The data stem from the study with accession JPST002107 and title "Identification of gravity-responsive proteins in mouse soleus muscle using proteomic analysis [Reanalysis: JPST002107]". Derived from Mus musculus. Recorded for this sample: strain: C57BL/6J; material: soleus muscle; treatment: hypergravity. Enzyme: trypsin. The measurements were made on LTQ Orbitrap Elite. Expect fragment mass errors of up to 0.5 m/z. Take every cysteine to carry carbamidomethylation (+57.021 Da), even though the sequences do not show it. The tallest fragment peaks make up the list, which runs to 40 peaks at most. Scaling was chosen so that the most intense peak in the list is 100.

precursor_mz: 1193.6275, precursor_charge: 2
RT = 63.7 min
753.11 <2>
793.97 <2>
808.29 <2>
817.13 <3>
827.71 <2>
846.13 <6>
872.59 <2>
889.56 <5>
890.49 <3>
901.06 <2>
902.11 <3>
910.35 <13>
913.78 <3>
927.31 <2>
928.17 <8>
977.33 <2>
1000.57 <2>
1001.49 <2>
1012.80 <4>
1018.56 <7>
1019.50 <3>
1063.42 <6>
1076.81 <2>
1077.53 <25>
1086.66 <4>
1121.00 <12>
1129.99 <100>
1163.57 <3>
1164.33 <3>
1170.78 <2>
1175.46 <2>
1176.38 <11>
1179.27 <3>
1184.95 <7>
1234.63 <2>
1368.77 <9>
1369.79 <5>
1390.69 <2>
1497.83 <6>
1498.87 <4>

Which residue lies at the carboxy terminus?
It is lysine (K).

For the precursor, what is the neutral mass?
Take the m/z, subtract 1.00728, multiply what remains by 2, and you get 2385.240 Da.

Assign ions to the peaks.
  889.56 y8
  1018.56 y9 +E
  1234.63 y11 +SE
  817.13 y14^2+ +LER
  910.35 y16^2+ +GE
  1368.77 b12
  1497.83 b13 +E
  1077.53 b19^2+
  1121.00 b20^2+ +S
  890.49 y8 M+1
  1019.50 y9 M+1
  1369.79 b12 M+1
  1498.87 b13 M+1

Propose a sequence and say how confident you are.
- LVILEGELERSEERAEVAESK: almost certain, 98%

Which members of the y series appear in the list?
y8, y9, y11, y14 and y16.

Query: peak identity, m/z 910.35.
The peak at m/z 910.35 is y16^2+: the last 16 residues (GELERSEERAEVAESK), charge 2+.